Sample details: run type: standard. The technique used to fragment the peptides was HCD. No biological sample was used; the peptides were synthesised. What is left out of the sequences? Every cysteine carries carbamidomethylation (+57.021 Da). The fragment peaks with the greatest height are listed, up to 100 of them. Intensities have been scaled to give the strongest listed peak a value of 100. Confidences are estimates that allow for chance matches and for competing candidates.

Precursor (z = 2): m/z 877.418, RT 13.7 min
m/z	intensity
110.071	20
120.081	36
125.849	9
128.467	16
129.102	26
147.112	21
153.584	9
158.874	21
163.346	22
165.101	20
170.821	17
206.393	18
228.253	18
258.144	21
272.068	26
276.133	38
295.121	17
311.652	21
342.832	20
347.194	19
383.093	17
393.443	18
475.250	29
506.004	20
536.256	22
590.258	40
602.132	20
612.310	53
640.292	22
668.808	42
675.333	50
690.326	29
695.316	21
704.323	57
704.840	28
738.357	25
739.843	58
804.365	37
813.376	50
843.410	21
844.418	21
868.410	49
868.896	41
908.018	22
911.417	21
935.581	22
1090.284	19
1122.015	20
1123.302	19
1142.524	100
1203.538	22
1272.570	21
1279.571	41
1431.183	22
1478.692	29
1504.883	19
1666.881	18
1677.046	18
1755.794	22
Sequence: FQEGPQRPSDHGAAEK
Conf.: secure
Share of listed intensity explained: 54%
Backbone bonds with an ion: 9 of 15
What each peak is: immonium H 110.071, immonium F 120.081, y(1)-H2O 129.102, y(1) 147.112, y(2)-H2O 258.144, b(2) 276.133, y(3) 347.194, y(5) 475.250, y(6) 612.310, b(11)²⁺ 640.292, b(12)²⁺ 668.808, y(13)²⁺ 675.333, b(13)-H2O²⁺ 695.316, b(13)²⁺ 704.323, b(14)²⁺ 739.843, b(15)²⁺ 804.365, b(7) 843.410, b(7) iso1 844.418, prec-H2O²⁺ 868.410, prec-NH3²⁺ 868.896, y(9) 911.417, b(10) 1142.524, b(11) 1279.571, b(14) 1478.692